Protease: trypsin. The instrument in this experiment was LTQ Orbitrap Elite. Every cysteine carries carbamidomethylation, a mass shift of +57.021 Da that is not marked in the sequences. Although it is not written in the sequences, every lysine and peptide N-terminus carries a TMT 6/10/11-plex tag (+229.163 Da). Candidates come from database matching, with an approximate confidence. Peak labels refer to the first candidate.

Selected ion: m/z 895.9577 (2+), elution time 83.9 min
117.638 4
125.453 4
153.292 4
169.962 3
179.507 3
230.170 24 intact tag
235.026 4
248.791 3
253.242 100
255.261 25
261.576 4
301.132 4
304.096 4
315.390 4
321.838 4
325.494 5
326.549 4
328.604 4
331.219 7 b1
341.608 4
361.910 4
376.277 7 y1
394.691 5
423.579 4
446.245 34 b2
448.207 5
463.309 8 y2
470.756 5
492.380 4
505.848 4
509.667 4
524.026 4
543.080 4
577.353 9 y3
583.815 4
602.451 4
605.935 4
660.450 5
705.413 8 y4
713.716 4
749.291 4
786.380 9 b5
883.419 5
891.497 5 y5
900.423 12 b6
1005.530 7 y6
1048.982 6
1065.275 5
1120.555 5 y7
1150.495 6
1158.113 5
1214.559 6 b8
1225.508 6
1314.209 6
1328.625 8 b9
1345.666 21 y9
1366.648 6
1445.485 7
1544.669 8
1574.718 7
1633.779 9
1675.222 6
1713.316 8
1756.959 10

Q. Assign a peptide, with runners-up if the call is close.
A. TDPQDNWQNSK [firm]

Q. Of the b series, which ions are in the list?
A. b1, b2, b5, b6, b8 and b9.